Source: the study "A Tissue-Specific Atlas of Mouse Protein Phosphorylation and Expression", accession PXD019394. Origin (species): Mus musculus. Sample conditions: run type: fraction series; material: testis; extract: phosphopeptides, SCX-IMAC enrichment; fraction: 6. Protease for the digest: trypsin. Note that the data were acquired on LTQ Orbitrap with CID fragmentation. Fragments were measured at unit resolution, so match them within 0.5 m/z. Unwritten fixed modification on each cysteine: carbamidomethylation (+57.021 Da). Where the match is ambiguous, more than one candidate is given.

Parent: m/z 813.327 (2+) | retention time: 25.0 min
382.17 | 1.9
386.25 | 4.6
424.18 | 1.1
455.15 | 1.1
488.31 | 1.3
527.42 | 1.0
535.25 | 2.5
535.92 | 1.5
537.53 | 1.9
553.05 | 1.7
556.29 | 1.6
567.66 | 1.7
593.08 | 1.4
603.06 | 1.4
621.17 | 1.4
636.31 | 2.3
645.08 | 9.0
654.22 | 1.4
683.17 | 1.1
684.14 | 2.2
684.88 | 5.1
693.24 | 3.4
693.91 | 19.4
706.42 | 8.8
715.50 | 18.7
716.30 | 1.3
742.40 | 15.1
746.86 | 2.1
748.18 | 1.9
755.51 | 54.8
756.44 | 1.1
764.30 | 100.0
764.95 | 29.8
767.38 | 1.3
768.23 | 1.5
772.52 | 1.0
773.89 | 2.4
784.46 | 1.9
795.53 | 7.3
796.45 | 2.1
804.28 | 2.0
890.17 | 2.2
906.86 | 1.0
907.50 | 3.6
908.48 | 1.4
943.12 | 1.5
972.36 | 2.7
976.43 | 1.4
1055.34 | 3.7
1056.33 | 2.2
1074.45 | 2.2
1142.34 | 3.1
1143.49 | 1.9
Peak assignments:
y3 +PNR	386.25
y7	907.50
y8 +S(ph)	1074.45
y11^2 +PSQ	693.91
b8	972.36
y5-98	556.29
y8-98	976.43
y11-18^2	684.88
b9-18	1055.34
b10-98	1142.34
y11-98^2 or y10^2	645.08
prec-98^2	764.30
prec-18^2	804.28
y7+i	908.48
b10-98+i	1143.49
Likeliest peptide: (pyro)-QQPSQS(ph)PRTS(ph)PNR
Reliability: 70%
Alternatives: (pyro)-QQPSQS(ph)PRT(ph)SPNR (confidence 25%)
Precursor neutral mass: 1624.639 Da